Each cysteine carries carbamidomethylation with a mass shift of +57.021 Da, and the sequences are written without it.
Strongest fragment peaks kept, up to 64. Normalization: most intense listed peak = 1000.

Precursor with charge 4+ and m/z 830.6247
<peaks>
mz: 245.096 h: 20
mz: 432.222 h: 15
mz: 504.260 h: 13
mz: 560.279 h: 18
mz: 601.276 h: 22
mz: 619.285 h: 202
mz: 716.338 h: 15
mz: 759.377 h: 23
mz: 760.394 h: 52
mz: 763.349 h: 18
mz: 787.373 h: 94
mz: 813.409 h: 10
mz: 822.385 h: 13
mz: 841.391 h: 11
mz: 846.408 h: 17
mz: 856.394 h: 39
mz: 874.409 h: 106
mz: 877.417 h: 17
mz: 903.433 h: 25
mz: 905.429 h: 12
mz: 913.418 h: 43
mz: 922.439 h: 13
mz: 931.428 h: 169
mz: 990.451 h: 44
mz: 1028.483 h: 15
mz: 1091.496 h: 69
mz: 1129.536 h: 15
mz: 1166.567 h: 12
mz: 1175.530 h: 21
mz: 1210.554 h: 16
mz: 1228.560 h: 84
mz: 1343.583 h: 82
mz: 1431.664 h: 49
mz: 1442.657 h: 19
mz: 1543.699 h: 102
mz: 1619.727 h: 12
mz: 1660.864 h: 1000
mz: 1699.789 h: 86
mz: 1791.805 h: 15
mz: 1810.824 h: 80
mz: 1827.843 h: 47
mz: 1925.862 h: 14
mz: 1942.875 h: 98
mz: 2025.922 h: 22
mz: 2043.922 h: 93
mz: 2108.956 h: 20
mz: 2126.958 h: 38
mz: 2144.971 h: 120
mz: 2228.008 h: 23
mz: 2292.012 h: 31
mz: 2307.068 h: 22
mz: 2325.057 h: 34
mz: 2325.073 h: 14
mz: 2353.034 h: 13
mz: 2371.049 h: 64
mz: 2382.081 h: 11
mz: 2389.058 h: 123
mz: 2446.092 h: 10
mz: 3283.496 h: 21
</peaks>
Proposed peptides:
- FRAEDPASGPM[Oxidation]TTDQGVTVDHTDDSLQAGER (confidence 0.99)
Mods: oxidation on M11
Molecular formula: C135H211N41O55S
Calculated mass: 3318.4695 Da
Cleavages seen: 21 of 30
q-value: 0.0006
Source protein: Catalase (katE, A0ABY3ZCM1)
Protein positions: 12-42
Neutral mass: 3318.470 Da
Order taken from the database: F1-E4, G16-V17, S25-L26, A28-R31
What each peak is: y4 = 432.222; y5 = 560.279; y7 = 760.394; y9 = 990.451; y10 = 1091.496; y11 = 1228.560; y12 = 1343.583; y13 = 1442.657; y14 = 1543.699; y16 = 1699.789; y17 = 1827.843; y18 = 1942.875; y19 = 2043.922; y20 = 2144.971; y21 = 2292.012; y22 = 2389.058; y23 = 2446.092; b4 = 504.260; b5 = 619.285; b6 = 716.338; b7 = 787.373; b8 = 874.409; b9 = 931.428; b10 = 1028.483; y11-H2O = 1210.554; y14-H2O(2+) = 763.349; y16-H2O(2+) = 841.391; y17-NH3 = 1810.824; y17-H2O(2+) = 905.429; y18-NH3 = 1925.862; y19-H2O = 2025.922; y20-H2O = 2126.958; y21-CH4SO = 2228.008; y22-CH4SO = 2325.057; y22-H2O = 2371.049; y23-CH4SO = 2382.081; b5-H2O = 601.276; b8-H2O = 856.394; b9-H2O = 913.418; a7 = 759.377; a8 = 846.408; a9 = 903.433; internal PM[Oxidation] = 245.096

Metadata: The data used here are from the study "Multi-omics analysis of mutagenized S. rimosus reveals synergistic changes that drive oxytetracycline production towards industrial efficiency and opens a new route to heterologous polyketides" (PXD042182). The sample was prepared from Streptomyces rimosus subsp. rimosus. Sample conditions: material: cells. Proteins were subjected to digestion with trypsin. These spectra were measured on Q Exactive HF. The peak lists were processed by MaxQuant, which moves fragments of known charge to their 1+ m/z.